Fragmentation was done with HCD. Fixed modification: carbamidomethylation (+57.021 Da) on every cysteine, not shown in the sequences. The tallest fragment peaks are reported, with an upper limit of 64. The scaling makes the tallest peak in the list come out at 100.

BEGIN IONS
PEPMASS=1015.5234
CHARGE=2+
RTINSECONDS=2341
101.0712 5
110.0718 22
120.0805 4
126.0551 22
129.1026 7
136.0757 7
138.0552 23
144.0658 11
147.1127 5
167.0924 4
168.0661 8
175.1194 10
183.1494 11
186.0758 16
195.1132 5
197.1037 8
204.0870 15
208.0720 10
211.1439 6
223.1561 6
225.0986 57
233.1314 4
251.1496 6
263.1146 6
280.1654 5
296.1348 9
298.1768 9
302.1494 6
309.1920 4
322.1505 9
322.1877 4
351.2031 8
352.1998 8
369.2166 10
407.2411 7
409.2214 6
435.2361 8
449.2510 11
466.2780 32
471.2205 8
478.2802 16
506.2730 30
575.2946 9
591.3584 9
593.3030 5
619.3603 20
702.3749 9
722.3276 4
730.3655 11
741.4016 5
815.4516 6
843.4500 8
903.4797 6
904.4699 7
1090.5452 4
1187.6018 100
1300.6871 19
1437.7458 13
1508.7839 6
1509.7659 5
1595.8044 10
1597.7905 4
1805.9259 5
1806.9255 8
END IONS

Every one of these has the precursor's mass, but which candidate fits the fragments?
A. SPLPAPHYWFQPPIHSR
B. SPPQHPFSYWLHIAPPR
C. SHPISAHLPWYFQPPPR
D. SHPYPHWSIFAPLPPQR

Which one? C, SHPISAHLPWYFQPPPR. Compare the matched b and y ions: 2 for A, 1 for B, 17 for C and 5 for D.

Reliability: 99%
Explained peaks:
imm. Q 101.0712
imm. H 110.0718
imm. F 120.0805
imm. Y 136.0757
y1 175.1194
PI-CO internal 183.1494
PP internal 195.1132
a2 197.1037
PI internal 211.1439
HL-CO internal 223.1561
b2 225.0986
HL internal 251.1496
PIS-H2O internal 280.1654
SAH internal 296.1348
PIS internal 298.1768
b3 322.1505
AHL internal 322.1877
y3-NH3 352.1998
PISA internal 369.2166
a4 407.2411
ISAH internal 409.2214
b4 435.2361
y4-NH3 449.2510
y4 466.2780
PISAH internal 506.2730
b6-H2O 575.2946
b6 593.3030
PISAHL internal 619.3603
PWYFQ internal 722.3276
b7 730.3655
y6 741.4016
a8 815.4516
b8 843.4500
y15++ 903.4797
y7 904.4699
y8 1090.5452
y9 1187.6018
y10 1300.6871
y11 1437.7458
y12 1508.7839
y13 1595.8044